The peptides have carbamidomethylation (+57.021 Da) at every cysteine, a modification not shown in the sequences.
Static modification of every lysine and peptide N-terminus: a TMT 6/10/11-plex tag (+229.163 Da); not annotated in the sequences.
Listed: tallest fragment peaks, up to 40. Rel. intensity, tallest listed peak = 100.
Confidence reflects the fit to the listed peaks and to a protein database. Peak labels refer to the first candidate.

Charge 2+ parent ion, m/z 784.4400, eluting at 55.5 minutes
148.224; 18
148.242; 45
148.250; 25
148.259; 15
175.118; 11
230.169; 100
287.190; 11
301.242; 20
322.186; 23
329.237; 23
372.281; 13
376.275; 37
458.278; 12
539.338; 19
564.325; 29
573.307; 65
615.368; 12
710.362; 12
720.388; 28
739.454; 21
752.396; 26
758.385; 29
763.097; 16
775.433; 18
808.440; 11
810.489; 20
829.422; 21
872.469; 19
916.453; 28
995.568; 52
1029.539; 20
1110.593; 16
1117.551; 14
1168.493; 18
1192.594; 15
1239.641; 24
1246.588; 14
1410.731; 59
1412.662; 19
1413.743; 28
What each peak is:
376.275 y1 +K
539.338 y2 +Y
739.454 y4 +SL
810.489 y5 +A
995.568 y7 +GQ
1110.593 y8 +N[+0.9840]
1239.641 y9 +E
329.237 b1 +V
458.278 b2 +E
573.307 b3 +N[+0.9840]
758.385 b5 +GQ
829.422 b6 +A
916.453 b7 +S
1029.539 b8 +L
1192.594 b9 +Y
301.242 a1
775.433 precursor-H2O^2+
230.169 tag ion
Likeliest peptide: VEN[+0.9840]GQASLYK
Confidence in the match: very high, 99%
Also possible: -
Modified residues: deamidation on N3
Molecular formula: C64[13C]8H116N14[15N]2O22
Matched intensity: 54%
Backbone bonds with an ion: 8 of 9
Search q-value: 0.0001
Species: Felis catus
Order not shown by the fragments: G4-Q5

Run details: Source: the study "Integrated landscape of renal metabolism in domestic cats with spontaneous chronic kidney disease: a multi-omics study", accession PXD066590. This one is from Felis catus. Recorded for this sample: material: kidney cortex. Enzyme used for proteolysis: trypsin. The instrument in this experiment was Orbitrap Fusion Lumos.